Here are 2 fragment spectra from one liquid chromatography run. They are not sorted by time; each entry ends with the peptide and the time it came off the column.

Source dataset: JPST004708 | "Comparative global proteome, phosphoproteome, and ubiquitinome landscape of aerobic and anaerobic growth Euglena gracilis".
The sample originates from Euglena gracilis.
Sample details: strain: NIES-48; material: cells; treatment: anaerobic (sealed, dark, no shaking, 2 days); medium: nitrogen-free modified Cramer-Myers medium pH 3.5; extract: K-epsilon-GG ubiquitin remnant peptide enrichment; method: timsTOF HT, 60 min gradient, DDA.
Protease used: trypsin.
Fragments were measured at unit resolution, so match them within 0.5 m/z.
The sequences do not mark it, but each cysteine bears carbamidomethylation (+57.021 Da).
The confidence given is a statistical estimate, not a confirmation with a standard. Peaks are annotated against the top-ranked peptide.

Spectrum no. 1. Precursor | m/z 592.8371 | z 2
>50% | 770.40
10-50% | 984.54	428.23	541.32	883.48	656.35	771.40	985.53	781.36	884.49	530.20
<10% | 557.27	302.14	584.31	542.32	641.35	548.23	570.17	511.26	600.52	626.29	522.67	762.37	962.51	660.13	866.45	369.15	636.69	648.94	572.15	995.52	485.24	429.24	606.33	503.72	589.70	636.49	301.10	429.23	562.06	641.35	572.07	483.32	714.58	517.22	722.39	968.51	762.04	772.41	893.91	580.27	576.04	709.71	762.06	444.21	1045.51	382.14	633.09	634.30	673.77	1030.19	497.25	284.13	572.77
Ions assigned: 428.23 -> y(4), 541.32 -> y(5), 656.35 -> y(6), 770.40 -> y(7), 883.48 -> y(8), 984.54 -> y(9), 302.14 -> b(3), 866.45 -> y(8)-NH3, 284.13 -> b(3)-H2O, 511.26 -> b(5)-H2O, 626.29 -> b(6)-H2O, 429.23 -> y(4) iso1, 542.32 -> y(5) iso1, 771.40 -> y(7) iso1, 884.49 -> y(8) iso1, 985.53 -> y(9) iso1
Shortlist: {"SLTINDLPVGR": "99%"}
tR = 35.7 min

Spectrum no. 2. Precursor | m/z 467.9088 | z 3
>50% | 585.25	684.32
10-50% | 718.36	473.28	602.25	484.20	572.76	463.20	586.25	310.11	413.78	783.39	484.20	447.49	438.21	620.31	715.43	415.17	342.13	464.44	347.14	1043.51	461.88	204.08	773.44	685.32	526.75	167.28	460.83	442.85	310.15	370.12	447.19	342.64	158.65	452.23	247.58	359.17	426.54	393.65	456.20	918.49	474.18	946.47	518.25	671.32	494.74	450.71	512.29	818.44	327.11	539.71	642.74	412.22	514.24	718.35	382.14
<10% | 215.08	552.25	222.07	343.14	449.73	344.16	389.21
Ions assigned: 347.14 -> y(3), 484.20 -> y(4), 585.25 -> y(5), 684.32 -> y(6), 342.64 -> y(6)(2+), 783.39 -> y(7), 946.47 -> y(8), 1043.51 -> y(9), 572.76 -> y(10)(2+), 359.17 -> b(3), 456.20 -> b(4), 718.36 -> b(6), 918.49 -> b(8), 215.08 -> y(2)-NH3, 342.13 -> b(3)-NH3, 438.21 -> b(4)-H2O, 602.25 -> b(5)-NH3, 586.25 -> y(5) iso1, 685.32 -> y(6) iso1
Shortlist: {"KETPYVVTHDGR": "99%"}
tR = 7.0 min